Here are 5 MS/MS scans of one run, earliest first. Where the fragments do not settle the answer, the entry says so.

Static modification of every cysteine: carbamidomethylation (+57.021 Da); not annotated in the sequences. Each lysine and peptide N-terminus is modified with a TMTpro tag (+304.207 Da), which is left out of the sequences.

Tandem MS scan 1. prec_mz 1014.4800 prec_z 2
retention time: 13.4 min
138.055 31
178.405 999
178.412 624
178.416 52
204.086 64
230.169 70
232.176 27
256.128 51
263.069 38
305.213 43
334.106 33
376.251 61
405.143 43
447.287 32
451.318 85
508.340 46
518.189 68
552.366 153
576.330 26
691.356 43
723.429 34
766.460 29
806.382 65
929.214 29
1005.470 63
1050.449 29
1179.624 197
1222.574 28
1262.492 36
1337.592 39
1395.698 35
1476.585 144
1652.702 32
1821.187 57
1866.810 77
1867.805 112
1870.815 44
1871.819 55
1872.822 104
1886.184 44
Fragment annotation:
y1 +K	451.318
y2 +T	552.366
y4 +VD	766.460
y8	1222.574
y9 +D	1337.592
y12 +AED	1652.702
b1 +A	376.251
b2 +A	447.287
b3 +E	576.330
b4 +D	691.356
b5 +D	806.382
b7 +ED	1050.449
b9 +D[Dehydrated]D	1262.492
b11 +VD	1476.585
parent-H2O^2	1005.470
cleaved tag	305.213
Best match: AAEDDEDD[Dehydrated]DVDTK
Est. probability: 0.45
Not ruled out: AAEDDEDDD[Dehydrated]VDTK - 0.45
The site of the modification is ambiguous.

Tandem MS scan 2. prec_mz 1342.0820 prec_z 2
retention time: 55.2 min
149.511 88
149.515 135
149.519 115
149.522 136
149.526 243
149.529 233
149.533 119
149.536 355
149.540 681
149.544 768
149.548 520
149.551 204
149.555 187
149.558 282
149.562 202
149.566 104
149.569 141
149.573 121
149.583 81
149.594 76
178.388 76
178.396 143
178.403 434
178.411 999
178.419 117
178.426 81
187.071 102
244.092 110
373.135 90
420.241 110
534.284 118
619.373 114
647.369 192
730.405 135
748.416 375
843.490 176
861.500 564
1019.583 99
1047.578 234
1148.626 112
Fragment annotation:
b1 +D	420.241
b2 +N	534.284
b3 +L	647.369
b4 +T	748.416
b5 +L	861.500
b6 +W	1047.578
b7 +T	1148.626
y2-H2O	244.092
b4-H2O	730.405
b5-H2O	843.490
a3	619.373
a6	1019.583
internal EGDA	373.135
Best match: DNLTLWTS[Formyl]ENQGDEGDAGEGEN
Est. probability: 0.30

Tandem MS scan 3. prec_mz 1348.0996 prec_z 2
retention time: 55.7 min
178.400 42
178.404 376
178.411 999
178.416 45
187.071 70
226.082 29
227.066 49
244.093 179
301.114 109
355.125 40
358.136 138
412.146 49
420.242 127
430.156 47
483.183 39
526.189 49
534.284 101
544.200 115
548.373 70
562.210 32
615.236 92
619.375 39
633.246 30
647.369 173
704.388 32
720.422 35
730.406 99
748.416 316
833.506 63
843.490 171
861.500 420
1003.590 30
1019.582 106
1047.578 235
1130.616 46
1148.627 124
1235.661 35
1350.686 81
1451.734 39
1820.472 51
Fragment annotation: no ion series assigned
Best match: no peptide assigned

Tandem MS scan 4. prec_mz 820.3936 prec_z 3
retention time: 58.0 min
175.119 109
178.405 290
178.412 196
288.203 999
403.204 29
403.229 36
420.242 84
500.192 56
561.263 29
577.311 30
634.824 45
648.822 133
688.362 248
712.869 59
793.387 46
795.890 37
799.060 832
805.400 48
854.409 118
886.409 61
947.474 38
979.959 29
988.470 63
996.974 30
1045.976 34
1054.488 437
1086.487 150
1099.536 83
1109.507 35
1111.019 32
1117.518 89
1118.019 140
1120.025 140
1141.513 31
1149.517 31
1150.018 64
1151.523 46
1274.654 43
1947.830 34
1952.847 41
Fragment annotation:
y1 +R	175.119
y2 +L	288.203
y3 +D	403.229
y6 +GVE	688.362
b1 +D	420.242
b4 +QQE	805.400
b6 +AA	947.474
y10-CH4SO	1099.536
parent-CH4SO^3	799.060
Best match: DQQEAALVDM[Oxidation]VNDGVEDLR + a sodium ion in place of a proton (+21.982 Da) (site open)
Est. probability: 0.40

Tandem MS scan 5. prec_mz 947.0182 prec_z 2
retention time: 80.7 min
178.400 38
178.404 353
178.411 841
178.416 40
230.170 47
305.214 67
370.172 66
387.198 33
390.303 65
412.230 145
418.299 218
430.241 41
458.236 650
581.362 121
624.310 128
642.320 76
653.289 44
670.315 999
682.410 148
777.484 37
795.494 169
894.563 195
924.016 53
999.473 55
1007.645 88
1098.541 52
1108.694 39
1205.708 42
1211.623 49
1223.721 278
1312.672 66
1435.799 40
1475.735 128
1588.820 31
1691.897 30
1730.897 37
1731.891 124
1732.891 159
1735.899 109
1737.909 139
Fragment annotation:
y3 +PS[Formyl]R	387.198
y4 +A	458.236
y6 +PD	670.315
y9 +LTD	999.473
y10 +V	1098.541
y11 +L	1211.623
y12 +T	1312.672
y13 +Y	1475.735
b1 +L	418.299
b2 +Y	581.362
b3 +T	682.410
b4 +L	795.494
b5 +V	894.563
b6 +L	1007.645
b7 +T	1108.694
b8 +D	1223.721
b10 +PD	1435.799
y3-NH3	370.172
y6-NH3	653.289
b4-H2O	777.484
b8-H2O	1205.708
a1	390.303
cleaved tag	305.214
Best match: LYTLVLTDPDAPS[Formyl]R
Est. probability: 0.85
Monoisotopic mass: 1892.0216 Da
Mass error: +0.1 ppm

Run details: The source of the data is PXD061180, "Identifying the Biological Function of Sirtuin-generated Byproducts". Organism: Homo sapiens. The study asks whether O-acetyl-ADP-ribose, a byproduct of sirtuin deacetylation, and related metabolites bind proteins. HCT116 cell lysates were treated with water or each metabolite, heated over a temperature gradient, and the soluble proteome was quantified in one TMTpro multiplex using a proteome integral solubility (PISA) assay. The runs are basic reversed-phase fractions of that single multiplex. The sample: strain: HCT116; material: cell lysate; extract: soluble fraction after 48-58 °C heat gradient; multiplexed treatments: water control, O-acetyl-ADP-ribose, ADP-ribose, nicotinamide, NAD, AMP (1 mM each). Proteins were digested with trypsin. Fragment spectra were generated by HCD and measured on Orbitrap Fusion Lumos.